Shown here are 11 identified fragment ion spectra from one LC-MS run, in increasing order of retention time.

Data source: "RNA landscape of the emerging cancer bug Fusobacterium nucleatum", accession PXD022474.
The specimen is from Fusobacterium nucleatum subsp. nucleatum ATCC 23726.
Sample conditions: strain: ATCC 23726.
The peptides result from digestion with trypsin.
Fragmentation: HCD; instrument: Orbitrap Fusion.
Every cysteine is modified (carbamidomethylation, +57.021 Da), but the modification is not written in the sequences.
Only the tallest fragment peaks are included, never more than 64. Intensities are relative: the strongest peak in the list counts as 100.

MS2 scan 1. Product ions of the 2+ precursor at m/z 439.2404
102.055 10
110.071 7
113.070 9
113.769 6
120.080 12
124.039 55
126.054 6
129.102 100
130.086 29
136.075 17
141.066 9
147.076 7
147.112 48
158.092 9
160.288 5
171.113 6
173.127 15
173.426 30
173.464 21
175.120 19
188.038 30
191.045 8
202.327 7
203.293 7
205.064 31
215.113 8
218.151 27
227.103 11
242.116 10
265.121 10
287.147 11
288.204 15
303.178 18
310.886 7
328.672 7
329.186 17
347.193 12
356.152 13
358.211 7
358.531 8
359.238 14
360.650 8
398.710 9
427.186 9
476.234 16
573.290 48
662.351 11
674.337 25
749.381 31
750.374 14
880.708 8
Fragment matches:
m/z 158.09: y1-NH3
m/z 175.12: y1
m/z 288.20: y2
m/z 359.24: y3
m/z 662.35: y6
m/z 749.38: y7
Suggested sequence: KSSTDAIR [0.90]
Modifications: none | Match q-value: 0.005

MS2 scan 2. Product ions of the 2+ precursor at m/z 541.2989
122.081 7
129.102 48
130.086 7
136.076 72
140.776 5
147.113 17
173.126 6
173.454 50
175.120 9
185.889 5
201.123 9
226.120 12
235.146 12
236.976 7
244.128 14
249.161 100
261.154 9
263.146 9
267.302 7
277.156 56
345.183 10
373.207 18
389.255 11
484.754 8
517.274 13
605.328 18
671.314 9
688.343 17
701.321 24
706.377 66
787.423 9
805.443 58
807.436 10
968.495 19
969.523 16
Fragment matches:
m/z 129.10: y1-H2O
m/z 130.09: y1-NH3
m/z 136.08: Imm-Y
m/z 147.11: y1
m/z 201.12: internal-VT
m/z 244.13: y2-NH3
m/z 249.16: a2
m/z 261.15: y2
m/z 277.16: b2
m/z 345.18: y6-NH3 2+
m/z 389.26: y3
m/z 484.75: y8 2+
m/z 605.33: y5
m/z 706.38: y6
m/z 787.42: y7-H2O
m/z 805.44: y7
m/z 968.50: y8
Suggested sequence: IYVTTDKNK [0.99]
Modifications: none | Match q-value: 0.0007

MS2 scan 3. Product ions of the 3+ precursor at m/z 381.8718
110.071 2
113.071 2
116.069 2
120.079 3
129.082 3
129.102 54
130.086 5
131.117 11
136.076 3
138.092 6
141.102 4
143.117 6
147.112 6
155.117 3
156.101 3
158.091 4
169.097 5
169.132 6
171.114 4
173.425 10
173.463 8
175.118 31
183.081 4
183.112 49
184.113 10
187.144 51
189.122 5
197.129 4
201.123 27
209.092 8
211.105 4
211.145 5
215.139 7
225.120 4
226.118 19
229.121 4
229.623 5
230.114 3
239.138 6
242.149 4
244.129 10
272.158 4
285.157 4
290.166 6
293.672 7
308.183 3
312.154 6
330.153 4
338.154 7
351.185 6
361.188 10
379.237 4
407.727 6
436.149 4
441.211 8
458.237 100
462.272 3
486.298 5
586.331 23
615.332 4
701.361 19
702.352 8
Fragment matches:
m/z 141.10: internal-PA-CO
m/z 158.09: y1-NH3
m/z 169.10: internal-PA
m/z 175.12: y1
m/z 187.14: internal-TL-CO
m/z 197.13: internal-TL-H2O
m/z 201.12: a2
m/z 211.11: b2-H2O
m/z 215.14: internal-TL
m/z 229.12: b2
m/z 229.62: y4 2+
m/z 244.13: internal-DK
m/z 285.16: y5-NH3 2+
m/z 293.67: y5 2+
m/z 312.15: b3-H2O
m/z 351.19: y6 2+
m/z 361.19: y3
m/z 407.73: y7 2+
m/z 441.21: y4-NH3
m/z 458.24: y4
m/z 586.33: y5
m/z 701.36: y6
Suggested sequence: EVTLDKPADR [0.99]
Modifications: none | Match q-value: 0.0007

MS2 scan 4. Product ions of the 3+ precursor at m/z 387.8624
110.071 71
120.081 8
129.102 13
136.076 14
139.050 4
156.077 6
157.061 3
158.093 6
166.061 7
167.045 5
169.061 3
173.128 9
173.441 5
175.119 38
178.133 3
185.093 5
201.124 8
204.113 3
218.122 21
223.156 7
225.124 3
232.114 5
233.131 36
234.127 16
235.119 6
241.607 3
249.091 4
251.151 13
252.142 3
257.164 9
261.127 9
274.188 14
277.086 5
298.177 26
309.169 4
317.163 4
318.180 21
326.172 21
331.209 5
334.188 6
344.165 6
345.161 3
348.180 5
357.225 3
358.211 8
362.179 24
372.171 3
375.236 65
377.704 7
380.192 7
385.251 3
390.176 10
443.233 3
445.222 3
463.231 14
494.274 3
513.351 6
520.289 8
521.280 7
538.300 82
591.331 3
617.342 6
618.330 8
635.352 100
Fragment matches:
m/z 110.07: Imm-H
m/z 136.08: Imm-Y
m/z 158.09: y1-NH3
m/z 173.13: internal-TV-CO
m/z 175.12: y1
m/z 201.12: internal-TV
m/z 223.16: internal-LH-CO
m/z 235.12: internal-HP
m/z 249.09: a2
m/z 251.15: internal-LH
m/z 257.16: y2-NH3
m/z 274.19: y2
m/z 277.09: b2
m/z 318.18: y5 2+
m/z 326.17: b3-CH4SO
m/z 357.23: y3-H2O
m/z 358.21: y3-NH3
m/z 362.18: a3
m/z 375.24: y3
m/z 377.70: y6-H2O 2+
m/z 380.19: internal-ELH
m/z 463.23: b4-CH4SO
m/z 520.29: y4-H2O
m/z 538.30: y4
m/z 617.34: y5-H2O
m/z 618.33: y5-NH3
m/z 635.35: y5
Suggested sequence: M[Oxidation]ELHPYTVR [0.99]
Modifications: oxidation on M1 | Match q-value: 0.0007

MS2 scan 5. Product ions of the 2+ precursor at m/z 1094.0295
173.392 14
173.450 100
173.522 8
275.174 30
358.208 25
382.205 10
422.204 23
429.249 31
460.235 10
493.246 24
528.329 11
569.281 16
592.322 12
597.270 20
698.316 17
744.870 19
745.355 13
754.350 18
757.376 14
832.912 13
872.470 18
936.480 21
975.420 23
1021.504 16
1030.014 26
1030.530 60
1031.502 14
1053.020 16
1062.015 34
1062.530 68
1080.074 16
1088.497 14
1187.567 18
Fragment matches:
m/z 275.17: y3
m/z 422.20: y4
m/z 429.25: y5-CH4SO
m/z 493.25: y5
m/z 592.32: y6
m/z 597.27: b6
m/z 698.32: b7
m/z 936.48: y10
Suggested sequence: SGLSDHTM[Oxidation]GHLVATTAVAM[Oxidation]GAK [0.90]
Modifications: oxidation on M8 and oxidation on M19 | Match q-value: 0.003

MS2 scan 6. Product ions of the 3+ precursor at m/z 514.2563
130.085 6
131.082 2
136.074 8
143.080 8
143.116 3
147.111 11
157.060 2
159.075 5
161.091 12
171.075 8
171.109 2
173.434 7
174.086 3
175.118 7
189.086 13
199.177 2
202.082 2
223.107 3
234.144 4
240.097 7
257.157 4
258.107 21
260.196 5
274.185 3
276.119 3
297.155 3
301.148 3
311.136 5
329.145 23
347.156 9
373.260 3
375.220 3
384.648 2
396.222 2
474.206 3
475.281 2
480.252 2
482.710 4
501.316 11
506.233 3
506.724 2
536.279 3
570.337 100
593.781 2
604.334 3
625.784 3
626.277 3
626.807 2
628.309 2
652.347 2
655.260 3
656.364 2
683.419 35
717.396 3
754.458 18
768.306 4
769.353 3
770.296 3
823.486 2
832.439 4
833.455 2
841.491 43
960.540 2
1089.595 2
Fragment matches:
m/z 130.09: y1-NH3
m/z 136.07: Imm-Y
m/z 147.11: y1
m/z 174.09: a2
m/z 202.08: b2
m/z 234.14: y2
m/z 475.28: y4
m/z 536.28: y9-H2O 2+
m/z 604.33: y5
m/z 832.44: y7
m/z 960.54: y8
m/z 1089.60: y9
Suggested sequence: NSSYEKDIEQLSK [0.90]
Modifications: none | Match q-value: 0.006

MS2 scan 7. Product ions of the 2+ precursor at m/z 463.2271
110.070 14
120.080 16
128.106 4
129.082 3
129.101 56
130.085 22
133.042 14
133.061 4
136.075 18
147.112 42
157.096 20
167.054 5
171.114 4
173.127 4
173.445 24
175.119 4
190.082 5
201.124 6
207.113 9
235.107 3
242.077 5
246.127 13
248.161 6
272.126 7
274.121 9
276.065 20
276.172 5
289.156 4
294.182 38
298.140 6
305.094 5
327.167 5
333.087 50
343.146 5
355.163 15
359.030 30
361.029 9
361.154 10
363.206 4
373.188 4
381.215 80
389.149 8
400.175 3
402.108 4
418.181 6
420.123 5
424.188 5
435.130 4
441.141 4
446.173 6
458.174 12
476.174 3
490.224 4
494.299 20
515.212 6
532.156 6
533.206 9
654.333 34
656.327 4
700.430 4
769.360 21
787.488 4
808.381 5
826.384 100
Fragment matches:
m/z 120.08: Imm-F
m/z 129.10: a2
m/z 130.09: y1-NH3
m/z 133.04: Imm-C(cam)
m/z 147.11: y1
m/z 157.10: b2
m/z 201.12: internal-IS
m/z 207.11: internal-SF-CO
m/z 235.11: internal-SF
m/z 246.13: internal-CI-CO
m/z 272.13: b3
m/z 274.12: internal-CI
m/z 276.07: internal-DC
m/z 276.17: y2-H2O
m/z 294.18: y2
m/z 333.09: internal-GDC
m/z 343.15: internal-CIS-H2O
m/z 361.15: internal-CIS
m/z 363.21: y3-H2O
m/z 381.22: y3
m/z 389.15: internal-DCI
m/z 446.17: internal-GDCI
m/z 494.30: y4
m/z 654.33: y5
m/z 769.36: y6
m/z 808.38: y7-H2O
m/z 826.38: y7
Suggested sequence: VGDCISFK [0.99]
Modifications: only the fixed ones | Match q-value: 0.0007

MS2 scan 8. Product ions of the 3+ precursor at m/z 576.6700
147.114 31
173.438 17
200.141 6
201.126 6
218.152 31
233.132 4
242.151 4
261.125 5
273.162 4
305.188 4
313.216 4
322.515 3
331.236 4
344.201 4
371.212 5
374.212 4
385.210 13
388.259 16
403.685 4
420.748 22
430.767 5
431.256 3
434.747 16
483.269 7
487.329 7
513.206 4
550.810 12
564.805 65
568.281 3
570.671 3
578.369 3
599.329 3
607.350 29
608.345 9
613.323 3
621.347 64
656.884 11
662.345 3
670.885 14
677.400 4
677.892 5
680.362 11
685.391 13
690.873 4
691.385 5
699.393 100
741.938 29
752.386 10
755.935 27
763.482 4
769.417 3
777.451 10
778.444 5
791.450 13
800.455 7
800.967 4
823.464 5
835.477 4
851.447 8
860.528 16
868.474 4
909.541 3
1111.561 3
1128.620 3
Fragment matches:
m/z 147.11: y1
m/z 200.14: y2-H2O
m/z 201.13: y2-NH3
m/z 218.15: y2
m/z 233.13: internal-PY-CO
m/z 242.15: internal-GLA
m/z 261.13: internal-PY
m/z 313.22: b2
m/z 331.24: y3
m/z 374.21: internal-PYI
m/z 385.21: b7 2+
m/z 388.26: y4
m/z 430.77: y8 2+
m/z 434.75: b8 2+
m/z 483.27: b9 2+
m/z 487.33: y5
m/z 564.81: b10 2+
m/z 570.67: prec-H2O 3+
m/z 621.35: b11 2+
m/z 670.89: b12 2+
m/z 690.87: b13-NH3 2+
m/z 699.39: b13 2+
m/z 752.39: b7-NH3
m/z 755.94: b14 2+
m/z 763.48: y7
m/z 769.42: b7
m/z 777.45: y15-H2O 2+
m/z 791.45: b15 2+
m/z 851.45: b8-NH3
m/z 860.53: y8
m/z 868.47: b8
m/z 1111.56: b10-NH3
m/z 1128.62: b10
Suggested sequence: RRPGTSNVPYIVGLAK [0.99]
Modifications: none | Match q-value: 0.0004

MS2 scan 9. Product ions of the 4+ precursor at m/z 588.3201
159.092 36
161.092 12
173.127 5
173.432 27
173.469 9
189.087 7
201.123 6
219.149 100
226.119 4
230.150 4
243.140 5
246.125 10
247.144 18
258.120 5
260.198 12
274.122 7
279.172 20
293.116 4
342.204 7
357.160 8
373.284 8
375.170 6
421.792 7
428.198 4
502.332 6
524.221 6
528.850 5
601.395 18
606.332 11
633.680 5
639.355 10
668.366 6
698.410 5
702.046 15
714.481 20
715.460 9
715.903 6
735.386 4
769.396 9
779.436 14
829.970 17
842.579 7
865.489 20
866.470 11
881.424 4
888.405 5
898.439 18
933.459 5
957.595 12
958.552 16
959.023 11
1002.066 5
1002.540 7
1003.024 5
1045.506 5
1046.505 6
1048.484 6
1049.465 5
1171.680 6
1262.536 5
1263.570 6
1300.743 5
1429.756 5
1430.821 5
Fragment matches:
m/z 159.09: Imm-W
m/z 161.09: internal-TS-CO
m/z 189.09: internal-TS
m/z 201.12: internal-VT
m/z 219.15: a2
m/z 230.15: internal-TK
m/z 246.13: internal-SW-CO
m/z 247.14: b2
m/z 260.20: y2
m/z 274.12: internal-SW
m/z 342.20: internal-LVE
m/z 357.16: internal-TSW-H2O
m/z 373.28: y3
m/z 375.17: internal-TSW
m/z 421.79: y7 2+
m/z 502.33: y4
m/z 528.85: y9 2+
m/z 601.40: y5
m/z 639.36: y16 3+
m/z 668.37: y17 3+
m/z 702.05: y18 3+
m/z 714.48: y6
m/z 735.39: b19 3+
m/z 779.44: y13 2+
m/z 829.97: y14 2+
m/z 842.58: y7
m/z 865.49: y15 2+
m/z 957.60: y8
m/z 1171.68: y10
m/z 1300.74: y11
Suggested sequence: FVTSWATKEEDVDKLVELIK [0.99]
Modifications: none | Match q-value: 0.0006

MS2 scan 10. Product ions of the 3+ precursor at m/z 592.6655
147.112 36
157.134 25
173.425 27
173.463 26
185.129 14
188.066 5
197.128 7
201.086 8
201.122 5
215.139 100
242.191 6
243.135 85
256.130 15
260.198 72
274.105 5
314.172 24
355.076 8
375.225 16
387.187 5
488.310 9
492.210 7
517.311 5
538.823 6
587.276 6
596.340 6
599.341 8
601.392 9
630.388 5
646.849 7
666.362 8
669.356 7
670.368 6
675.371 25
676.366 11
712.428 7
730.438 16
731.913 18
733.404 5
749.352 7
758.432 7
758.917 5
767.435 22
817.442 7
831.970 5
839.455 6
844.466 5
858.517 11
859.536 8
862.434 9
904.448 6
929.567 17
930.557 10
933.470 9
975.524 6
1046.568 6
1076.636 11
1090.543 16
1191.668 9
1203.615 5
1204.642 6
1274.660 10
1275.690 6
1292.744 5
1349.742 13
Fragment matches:
m/z 147.11: y1
m/z 157.13: internal-AL-CO
m/z 185.13: internal-AL
m/z 201.09: internal-EA
m/z 215.14: a2
m/z 243.14: b2
m/z 260.20: y2
m/z 274.11: internal-GTD
m/z 314.17: b3
m/z 375.23: y3
m/z 387.19: internal-LGTD
m/z 488.31: y4
m/z 538.82: y9 2+
m/z 596.34: y10 2+
m/z 601.39: y5
m/z 666.36: y12-H2O 2+
m/z 675.37: y12 2+
m/z 712.43: y6-H2O
m/z 730.44: y6
m/z 731.91: y13 2+
m/z 758.43: y14-H2O 2+
m/z 758.92: y14-NH3 2+
m/z 767.44: y14 2+
m/z 929.57: y8
m/z 1046.57: b10
m/z 1076.64: y9
m/z 1191.67: y10
m/z 1275.69: y11-NH3
m/z 1349.74: y12
Suggested sequence: LEALGTDFAKEILDLK [0.99]
Modifications: none | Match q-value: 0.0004

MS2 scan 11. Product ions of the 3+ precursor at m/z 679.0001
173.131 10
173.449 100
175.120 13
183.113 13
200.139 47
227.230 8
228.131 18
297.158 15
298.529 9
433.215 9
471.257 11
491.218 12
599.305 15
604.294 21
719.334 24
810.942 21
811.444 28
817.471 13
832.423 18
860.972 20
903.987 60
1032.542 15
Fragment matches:
m/z 175.12: y1
m/z 433.22: b4
m/z 719.33: y6
m/z 832.42: y7
m/z 1032.54: y9
Suggested sequence: M[Oxidation]AITPYYFSLIDLNSDR [0.90]
Modifications: oxidation on M1 | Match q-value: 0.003